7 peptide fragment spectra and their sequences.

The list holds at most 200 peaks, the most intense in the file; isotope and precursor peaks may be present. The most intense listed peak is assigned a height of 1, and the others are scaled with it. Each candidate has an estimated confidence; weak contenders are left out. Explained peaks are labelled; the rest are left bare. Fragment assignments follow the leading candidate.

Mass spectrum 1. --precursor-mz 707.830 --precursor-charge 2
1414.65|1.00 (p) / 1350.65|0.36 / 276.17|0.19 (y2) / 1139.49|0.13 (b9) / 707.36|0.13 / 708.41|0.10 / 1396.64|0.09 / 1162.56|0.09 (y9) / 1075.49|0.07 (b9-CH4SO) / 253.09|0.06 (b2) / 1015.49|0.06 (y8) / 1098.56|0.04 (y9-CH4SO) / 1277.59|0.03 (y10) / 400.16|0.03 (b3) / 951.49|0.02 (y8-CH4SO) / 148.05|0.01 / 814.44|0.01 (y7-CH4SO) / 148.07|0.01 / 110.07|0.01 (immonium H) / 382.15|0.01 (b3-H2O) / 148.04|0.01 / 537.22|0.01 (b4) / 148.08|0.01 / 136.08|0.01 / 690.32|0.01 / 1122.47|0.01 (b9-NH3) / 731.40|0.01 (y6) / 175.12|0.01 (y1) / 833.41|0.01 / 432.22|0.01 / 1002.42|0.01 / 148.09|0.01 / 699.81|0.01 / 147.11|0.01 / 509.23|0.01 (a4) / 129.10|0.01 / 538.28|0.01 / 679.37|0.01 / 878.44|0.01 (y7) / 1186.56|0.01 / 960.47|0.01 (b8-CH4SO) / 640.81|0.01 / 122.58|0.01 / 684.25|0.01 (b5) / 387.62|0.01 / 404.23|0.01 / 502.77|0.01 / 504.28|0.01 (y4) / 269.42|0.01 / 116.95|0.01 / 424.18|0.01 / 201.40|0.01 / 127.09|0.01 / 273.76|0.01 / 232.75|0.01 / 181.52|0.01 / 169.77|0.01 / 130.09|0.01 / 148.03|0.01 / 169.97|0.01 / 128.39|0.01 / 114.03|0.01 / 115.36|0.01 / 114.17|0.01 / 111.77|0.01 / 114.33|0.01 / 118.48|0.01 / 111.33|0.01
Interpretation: HDFHM(ox)NILDTR
Assignment confidence: 90%

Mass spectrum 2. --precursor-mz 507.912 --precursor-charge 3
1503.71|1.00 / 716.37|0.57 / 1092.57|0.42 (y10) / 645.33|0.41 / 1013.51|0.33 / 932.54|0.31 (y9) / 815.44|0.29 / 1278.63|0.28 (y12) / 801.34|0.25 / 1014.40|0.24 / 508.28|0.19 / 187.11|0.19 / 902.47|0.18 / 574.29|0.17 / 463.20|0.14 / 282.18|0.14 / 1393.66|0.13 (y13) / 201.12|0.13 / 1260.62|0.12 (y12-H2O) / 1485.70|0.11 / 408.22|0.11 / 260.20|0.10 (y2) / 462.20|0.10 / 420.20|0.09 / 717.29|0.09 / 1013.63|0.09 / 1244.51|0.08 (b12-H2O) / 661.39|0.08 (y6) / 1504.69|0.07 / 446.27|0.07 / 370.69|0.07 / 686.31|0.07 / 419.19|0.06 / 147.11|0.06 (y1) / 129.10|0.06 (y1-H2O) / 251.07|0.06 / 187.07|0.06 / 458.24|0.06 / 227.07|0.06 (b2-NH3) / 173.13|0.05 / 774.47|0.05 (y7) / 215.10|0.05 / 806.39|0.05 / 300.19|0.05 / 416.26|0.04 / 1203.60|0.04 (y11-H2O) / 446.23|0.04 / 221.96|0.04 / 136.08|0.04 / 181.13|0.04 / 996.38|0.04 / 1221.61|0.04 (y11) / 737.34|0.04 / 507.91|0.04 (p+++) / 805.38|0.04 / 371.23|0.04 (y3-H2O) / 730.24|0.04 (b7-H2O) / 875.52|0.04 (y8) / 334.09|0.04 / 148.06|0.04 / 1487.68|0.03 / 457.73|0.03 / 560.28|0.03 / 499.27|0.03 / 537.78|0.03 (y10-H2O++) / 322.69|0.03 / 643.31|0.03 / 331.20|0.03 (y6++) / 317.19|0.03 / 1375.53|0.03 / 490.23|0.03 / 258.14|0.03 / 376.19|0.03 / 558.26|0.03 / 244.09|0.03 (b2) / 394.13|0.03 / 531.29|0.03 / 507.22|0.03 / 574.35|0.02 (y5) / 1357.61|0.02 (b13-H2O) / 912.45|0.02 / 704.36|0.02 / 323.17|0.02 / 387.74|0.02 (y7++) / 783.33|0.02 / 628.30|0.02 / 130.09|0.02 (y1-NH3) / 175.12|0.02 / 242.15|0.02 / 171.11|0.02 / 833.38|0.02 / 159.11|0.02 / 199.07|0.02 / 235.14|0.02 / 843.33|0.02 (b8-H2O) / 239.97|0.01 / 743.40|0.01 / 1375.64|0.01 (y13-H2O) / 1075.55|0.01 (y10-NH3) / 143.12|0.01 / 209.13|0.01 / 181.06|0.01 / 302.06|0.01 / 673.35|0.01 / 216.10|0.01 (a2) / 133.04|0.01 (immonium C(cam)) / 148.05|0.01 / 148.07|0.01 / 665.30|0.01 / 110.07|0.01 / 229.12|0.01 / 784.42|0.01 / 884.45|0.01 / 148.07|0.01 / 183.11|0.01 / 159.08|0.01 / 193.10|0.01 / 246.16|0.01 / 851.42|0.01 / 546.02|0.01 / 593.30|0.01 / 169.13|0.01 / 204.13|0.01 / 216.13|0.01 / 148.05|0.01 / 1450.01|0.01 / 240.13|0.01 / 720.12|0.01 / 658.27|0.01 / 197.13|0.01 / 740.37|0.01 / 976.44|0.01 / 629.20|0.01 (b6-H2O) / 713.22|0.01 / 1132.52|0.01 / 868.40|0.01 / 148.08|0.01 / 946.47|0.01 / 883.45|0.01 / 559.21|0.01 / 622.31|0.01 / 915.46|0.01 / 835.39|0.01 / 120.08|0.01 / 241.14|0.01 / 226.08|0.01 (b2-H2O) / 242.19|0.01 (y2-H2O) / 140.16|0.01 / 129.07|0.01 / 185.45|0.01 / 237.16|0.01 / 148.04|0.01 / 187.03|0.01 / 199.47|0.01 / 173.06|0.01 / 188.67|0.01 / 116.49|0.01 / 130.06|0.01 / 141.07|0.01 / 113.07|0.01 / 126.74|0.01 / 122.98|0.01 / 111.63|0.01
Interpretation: QDGEC(cam)GTLSKGELK
Assignment confidence: 99%

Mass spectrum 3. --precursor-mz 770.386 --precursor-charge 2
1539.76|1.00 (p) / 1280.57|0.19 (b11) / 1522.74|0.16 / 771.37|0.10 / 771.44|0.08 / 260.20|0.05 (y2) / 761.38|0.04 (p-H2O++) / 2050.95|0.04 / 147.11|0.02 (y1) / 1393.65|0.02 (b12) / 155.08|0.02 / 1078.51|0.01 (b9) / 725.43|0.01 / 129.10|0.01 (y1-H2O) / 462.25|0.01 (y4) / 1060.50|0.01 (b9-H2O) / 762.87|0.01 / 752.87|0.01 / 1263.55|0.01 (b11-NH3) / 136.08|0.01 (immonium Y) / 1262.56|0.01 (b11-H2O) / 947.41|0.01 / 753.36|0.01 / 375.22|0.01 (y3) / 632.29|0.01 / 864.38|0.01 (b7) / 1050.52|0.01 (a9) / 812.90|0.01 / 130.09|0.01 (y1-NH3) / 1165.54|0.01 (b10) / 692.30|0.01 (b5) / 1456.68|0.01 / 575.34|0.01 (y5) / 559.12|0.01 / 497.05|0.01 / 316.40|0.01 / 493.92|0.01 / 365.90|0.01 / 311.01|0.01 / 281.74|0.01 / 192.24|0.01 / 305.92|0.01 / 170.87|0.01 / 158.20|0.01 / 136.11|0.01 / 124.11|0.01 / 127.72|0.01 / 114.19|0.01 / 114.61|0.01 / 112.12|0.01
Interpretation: QRDYETATLSDIK
Assignment confidence: 90%

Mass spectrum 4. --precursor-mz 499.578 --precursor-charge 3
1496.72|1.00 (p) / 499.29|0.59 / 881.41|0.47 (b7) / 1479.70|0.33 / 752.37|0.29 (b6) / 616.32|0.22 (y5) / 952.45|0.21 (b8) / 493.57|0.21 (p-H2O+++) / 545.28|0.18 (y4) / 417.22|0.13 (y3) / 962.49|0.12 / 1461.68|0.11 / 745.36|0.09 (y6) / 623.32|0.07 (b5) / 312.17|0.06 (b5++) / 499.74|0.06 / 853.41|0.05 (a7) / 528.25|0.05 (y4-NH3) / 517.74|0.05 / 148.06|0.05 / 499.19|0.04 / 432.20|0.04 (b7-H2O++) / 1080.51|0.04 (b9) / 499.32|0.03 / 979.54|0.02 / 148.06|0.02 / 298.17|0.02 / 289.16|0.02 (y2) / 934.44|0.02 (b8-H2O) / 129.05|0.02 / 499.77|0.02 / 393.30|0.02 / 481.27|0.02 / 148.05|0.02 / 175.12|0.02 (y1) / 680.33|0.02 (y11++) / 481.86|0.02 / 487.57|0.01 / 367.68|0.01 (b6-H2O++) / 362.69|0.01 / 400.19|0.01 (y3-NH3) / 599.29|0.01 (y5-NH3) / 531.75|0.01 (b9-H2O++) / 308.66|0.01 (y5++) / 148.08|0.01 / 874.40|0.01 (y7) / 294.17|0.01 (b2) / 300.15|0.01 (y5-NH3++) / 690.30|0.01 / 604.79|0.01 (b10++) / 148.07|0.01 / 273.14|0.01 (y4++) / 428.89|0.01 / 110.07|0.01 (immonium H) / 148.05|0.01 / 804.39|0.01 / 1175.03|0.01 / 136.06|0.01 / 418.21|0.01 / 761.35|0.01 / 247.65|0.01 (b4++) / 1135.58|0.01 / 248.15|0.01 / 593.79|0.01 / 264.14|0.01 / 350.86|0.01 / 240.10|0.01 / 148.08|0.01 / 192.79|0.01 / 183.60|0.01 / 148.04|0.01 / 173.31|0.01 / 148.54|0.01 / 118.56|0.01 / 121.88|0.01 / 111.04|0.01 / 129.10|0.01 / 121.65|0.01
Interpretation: HRVTEEEAQQNR
Assignment confidence: 99%

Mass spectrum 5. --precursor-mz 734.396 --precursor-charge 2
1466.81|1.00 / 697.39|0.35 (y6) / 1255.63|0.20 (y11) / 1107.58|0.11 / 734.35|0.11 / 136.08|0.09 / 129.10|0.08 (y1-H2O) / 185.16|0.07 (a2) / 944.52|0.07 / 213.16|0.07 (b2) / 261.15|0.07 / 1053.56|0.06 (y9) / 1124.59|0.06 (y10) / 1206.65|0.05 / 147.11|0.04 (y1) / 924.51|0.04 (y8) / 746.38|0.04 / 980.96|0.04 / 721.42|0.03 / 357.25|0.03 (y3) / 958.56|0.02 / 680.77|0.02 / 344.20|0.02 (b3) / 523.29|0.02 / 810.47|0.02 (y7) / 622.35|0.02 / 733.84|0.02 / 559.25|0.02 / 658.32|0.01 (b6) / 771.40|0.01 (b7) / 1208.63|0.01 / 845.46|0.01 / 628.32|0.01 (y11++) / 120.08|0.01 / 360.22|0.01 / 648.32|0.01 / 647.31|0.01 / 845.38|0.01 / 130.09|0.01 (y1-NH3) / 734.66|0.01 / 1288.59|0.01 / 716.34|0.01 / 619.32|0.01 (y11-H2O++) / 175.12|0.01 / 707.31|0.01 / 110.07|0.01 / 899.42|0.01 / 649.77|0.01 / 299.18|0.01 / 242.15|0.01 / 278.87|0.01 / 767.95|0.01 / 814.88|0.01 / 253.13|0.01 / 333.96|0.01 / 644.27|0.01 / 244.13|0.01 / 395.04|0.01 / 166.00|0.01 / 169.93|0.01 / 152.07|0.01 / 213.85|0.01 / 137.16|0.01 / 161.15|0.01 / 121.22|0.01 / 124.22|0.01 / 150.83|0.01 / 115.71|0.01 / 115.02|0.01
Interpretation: VIMAENIPENPLK
Assignment confidence: 99%

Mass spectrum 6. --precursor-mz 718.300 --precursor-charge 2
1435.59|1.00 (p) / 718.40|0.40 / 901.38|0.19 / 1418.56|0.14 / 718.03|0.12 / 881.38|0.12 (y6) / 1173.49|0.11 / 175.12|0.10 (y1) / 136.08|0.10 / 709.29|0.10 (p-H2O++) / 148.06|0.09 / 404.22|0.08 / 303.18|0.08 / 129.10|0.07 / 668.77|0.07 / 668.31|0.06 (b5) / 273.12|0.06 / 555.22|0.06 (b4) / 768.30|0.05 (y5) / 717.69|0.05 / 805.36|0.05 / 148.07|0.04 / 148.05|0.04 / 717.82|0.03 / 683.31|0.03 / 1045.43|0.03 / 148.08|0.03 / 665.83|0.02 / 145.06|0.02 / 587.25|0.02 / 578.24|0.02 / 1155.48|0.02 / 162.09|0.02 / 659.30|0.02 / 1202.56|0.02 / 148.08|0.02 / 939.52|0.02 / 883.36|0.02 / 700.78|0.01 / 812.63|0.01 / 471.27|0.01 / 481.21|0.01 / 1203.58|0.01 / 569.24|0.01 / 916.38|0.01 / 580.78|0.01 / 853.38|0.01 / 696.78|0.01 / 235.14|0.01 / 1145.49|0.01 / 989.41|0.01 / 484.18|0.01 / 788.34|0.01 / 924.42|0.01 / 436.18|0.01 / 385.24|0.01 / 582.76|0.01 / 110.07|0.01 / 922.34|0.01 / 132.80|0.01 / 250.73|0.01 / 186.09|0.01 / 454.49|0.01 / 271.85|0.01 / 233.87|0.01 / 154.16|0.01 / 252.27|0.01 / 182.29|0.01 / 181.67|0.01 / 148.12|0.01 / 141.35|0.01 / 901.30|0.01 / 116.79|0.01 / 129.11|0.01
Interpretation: FFMELC(cam)SC(cam)WR
Assignment confidence: 90%

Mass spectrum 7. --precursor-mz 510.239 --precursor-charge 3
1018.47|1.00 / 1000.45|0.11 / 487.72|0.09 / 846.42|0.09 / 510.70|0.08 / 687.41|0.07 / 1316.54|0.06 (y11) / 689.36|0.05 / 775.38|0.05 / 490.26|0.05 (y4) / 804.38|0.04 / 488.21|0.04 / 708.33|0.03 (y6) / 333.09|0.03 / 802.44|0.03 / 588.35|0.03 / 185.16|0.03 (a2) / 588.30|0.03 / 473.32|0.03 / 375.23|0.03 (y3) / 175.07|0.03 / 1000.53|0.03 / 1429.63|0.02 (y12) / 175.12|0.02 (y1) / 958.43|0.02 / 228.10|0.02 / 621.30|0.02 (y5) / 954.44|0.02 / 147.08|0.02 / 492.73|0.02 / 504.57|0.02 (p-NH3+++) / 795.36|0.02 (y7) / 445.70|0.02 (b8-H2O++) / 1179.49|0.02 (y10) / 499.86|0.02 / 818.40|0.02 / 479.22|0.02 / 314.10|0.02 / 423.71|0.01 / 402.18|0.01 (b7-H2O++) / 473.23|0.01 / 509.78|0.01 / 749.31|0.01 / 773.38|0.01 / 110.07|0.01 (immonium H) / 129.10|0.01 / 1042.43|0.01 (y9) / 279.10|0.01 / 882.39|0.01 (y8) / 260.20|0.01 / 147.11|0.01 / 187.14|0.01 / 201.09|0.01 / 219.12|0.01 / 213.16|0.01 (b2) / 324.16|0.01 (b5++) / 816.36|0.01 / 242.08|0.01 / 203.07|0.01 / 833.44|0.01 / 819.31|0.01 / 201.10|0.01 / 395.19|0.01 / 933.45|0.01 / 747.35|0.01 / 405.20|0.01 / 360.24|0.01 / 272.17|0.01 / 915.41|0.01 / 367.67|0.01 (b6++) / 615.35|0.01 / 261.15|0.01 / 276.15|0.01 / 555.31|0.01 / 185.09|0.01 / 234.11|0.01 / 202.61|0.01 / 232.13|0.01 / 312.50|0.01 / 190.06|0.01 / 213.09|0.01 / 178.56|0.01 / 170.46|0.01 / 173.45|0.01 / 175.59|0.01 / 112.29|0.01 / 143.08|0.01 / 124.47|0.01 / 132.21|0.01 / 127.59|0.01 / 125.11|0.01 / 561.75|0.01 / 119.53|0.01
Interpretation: VLHHC(cam)SSSMDVTR
Assignment confidence: 99%

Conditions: Species sampled: Mus musculus. Short-term expanded CD4+ T cells were lysed in n-dodecyl-β-maltoside buffer. Affinity purification was on Strep-Tactin beads with D-biotin elution, then tryptic digestion. Analysis was on an Orbitrap Fusion Lumos using DDA HCD for the spectral library and SWATH-MS for quantification. Enzyme used for proteolysis: trypsin. The mass spectrometer was Orbitrap Fusion Lumos. Note that fragments of known charge are reported as if singly charged.